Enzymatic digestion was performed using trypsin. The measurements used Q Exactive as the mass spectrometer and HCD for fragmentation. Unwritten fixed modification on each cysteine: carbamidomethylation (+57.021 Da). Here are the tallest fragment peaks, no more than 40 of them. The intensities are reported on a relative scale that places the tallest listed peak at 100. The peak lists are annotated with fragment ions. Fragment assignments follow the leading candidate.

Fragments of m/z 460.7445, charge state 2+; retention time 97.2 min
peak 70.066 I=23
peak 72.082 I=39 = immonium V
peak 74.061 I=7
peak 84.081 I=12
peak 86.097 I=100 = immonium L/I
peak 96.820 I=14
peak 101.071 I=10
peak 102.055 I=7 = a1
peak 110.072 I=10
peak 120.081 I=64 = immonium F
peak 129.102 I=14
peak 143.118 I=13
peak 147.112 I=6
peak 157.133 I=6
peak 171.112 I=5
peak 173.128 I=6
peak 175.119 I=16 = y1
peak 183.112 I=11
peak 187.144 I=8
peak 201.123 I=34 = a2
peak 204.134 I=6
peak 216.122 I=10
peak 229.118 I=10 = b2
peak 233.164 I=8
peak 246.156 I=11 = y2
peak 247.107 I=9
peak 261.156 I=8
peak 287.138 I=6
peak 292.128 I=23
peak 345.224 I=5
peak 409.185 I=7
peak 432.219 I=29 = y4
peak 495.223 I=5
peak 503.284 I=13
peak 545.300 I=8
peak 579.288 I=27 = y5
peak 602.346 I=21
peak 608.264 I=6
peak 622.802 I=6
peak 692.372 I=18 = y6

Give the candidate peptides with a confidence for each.
- EVLFGEAR (confidence 0.98)

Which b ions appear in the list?
b2.

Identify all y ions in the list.
y1, y2, y4, y5 and y6.

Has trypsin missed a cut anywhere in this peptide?
Missed cleavages: none.

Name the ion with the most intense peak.
For m/z 86.097, the assignment is immonium L/I: the immonium ion of leucine or isoleucine.